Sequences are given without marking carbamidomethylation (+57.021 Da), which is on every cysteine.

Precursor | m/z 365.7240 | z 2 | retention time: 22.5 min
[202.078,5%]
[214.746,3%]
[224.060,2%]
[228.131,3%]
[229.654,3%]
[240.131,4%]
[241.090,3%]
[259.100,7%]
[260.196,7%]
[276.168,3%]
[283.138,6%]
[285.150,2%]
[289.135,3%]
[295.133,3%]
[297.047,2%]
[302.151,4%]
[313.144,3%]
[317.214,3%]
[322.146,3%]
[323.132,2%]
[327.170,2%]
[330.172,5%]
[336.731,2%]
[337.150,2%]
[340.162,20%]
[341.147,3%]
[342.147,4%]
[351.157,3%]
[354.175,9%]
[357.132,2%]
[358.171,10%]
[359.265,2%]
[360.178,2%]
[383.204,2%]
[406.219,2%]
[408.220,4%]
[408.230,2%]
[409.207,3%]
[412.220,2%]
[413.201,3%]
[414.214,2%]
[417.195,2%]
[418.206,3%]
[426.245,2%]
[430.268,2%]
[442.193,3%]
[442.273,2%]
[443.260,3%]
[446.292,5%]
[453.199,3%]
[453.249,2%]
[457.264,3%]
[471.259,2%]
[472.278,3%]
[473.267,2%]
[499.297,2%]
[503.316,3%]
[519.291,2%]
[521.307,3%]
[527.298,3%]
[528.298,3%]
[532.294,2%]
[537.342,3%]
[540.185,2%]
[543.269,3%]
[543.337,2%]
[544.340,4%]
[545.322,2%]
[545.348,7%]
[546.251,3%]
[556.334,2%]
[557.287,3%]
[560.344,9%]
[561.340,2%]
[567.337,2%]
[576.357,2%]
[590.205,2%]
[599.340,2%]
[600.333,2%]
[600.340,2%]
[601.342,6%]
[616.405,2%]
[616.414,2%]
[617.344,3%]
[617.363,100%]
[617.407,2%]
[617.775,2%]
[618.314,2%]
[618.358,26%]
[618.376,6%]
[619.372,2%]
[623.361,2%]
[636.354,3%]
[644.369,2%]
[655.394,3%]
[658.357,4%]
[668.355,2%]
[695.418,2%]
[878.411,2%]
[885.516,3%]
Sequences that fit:
* IGNSVLK: highly likely
Explained intensity: 35%; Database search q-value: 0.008; Species: Candidatus Lokiarchaeum; Order not fixed by the main ion series: L6-K7
Interpreted peaks:
y2: 260.196
b4-18: 354.175
GNSV internal: 358.171
y3: 359.265
a5: 443.260
y4: 446.292
b5-18: 453.249
b5: 471.259
y5: 560.344
y6-18: 599.340
y6-17: 600.333
y6: 617.363

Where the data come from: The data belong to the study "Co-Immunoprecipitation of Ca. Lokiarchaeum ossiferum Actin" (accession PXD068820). The sample analysed here came from Candidatus Lokiarchaeum ossiferum. The sample: material: formaldehyde-crosslinked cell lysate; treatment: anti-Lokiactin antibody pull-down; extract: immunoprecipitation, on-bead digest. enzyme=trypsin. Analysis was carried out on timsTOF HT.